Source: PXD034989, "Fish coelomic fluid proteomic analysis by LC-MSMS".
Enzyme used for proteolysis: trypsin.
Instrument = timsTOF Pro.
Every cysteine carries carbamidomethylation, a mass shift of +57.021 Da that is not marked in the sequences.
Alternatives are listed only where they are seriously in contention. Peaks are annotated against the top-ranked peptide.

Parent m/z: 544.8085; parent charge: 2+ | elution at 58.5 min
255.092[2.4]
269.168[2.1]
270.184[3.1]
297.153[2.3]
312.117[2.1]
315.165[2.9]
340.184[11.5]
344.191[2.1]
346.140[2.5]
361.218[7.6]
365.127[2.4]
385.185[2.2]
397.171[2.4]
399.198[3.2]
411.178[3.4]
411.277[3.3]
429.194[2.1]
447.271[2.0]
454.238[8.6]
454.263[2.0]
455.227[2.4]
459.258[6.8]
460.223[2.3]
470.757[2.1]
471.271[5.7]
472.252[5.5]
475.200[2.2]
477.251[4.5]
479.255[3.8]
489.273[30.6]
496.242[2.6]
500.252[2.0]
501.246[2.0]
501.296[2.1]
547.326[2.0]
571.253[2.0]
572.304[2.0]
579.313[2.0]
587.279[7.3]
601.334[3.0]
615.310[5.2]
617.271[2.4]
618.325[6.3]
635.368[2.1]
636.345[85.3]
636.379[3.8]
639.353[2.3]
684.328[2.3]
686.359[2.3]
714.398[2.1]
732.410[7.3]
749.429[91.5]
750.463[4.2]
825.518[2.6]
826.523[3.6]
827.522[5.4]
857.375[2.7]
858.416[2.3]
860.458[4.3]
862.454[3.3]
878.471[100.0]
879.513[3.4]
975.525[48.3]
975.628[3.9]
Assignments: 361.22: y3 +SVR, 489.27: y4 +Q, 636.35: y5 +F, 749.43: y6 +L, 878.47: y7 +E, 975.53: y8 +P, 340.18: b3 +IPE, 344.19: y3-NH3, 471.27: y4-H2O, 472.25: y4-NH3, 860.46: y7-H2O, 479.26: y8-H2O^2+, 297.15: internal-QSV-H2O, 315.17: internal-QSV, 615.31: internal-PELFQ
Likeliest peptide: IPELFQSVR
Confidence: 99%
Other contenders: none
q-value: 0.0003
Measured neutral mass: 1087.602 Da
Residues whose order the peaks leave open: S7-R9